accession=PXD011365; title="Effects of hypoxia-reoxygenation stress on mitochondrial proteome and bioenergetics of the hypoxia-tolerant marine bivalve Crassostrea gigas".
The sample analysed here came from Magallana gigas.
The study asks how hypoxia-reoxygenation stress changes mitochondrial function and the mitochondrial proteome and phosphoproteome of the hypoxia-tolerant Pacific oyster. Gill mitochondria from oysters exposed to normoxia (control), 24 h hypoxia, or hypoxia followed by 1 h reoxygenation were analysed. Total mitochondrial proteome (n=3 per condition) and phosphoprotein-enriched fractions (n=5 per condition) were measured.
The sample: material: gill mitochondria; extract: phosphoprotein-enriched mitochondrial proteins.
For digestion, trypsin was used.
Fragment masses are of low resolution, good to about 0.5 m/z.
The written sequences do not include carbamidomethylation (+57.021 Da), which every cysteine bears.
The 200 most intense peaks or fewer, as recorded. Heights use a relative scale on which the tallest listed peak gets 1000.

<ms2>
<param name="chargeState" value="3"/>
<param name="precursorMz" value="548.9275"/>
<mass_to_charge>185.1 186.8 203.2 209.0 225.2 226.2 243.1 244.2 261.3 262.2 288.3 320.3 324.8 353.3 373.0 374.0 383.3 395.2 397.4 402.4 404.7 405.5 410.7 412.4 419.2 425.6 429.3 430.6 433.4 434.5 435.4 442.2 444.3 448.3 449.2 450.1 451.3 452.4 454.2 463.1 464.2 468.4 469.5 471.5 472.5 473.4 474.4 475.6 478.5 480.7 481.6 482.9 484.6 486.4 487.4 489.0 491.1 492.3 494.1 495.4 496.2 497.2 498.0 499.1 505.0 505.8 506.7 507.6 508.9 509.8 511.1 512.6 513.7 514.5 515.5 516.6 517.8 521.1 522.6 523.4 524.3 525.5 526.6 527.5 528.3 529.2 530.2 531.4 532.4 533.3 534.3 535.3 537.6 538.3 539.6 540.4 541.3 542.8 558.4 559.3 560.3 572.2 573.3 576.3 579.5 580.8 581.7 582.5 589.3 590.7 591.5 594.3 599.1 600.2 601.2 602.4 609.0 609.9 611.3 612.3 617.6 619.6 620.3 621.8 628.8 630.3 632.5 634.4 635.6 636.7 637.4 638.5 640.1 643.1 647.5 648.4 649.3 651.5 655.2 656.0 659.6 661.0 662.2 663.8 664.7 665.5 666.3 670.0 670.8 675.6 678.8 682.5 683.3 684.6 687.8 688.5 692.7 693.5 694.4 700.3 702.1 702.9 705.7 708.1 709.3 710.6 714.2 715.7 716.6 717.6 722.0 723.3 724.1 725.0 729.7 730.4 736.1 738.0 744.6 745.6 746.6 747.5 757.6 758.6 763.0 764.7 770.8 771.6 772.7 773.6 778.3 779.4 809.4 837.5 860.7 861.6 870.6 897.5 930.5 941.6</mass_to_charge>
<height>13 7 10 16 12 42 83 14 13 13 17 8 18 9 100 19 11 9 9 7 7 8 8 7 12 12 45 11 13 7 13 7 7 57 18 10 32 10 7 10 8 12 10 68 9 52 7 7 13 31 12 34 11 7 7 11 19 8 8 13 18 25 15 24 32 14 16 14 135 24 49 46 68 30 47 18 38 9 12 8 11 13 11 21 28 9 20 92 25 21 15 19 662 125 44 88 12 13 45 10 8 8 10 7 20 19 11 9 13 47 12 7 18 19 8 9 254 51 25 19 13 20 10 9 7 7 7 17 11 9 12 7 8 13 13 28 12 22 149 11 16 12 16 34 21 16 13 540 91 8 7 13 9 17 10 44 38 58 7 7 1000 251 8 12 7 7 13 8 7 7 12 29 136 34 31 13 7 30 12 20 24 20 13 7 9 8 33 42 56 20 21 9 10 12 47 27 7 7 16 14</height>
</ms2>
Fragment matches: 448.3 [y3 +WSR]; 648.4 [y5 +TV]; 473.4 [y7++ +HC]; 508.9 [y8++ +A]; 558.4 [y9++ +V]; 373.0 [y9+++]; 609.0 [y10++ +T]; 702.1 [y11++ +W]; 243.1 [b2 +NQ]; 429.3 [b3 +W]; 611.3 [b5-H2O]; 449.2 [y3 M+1]; 649.3 [y5 M+1]
Best hit: NQWTVAHCTVWSR (prob. 99%)
Mods: only the fixed ones
Elemental formula: C72H105N23O20S
Calculated monoisotopic mass: 1643.7627 Da
Precursor mass error: -1.2 ppm
Bond coverage: 7 of 12
Neutral mass: 1643.761 Da
Residues the ladder does not order: N1-Q2, H7-C8, T9-V10, W11-R13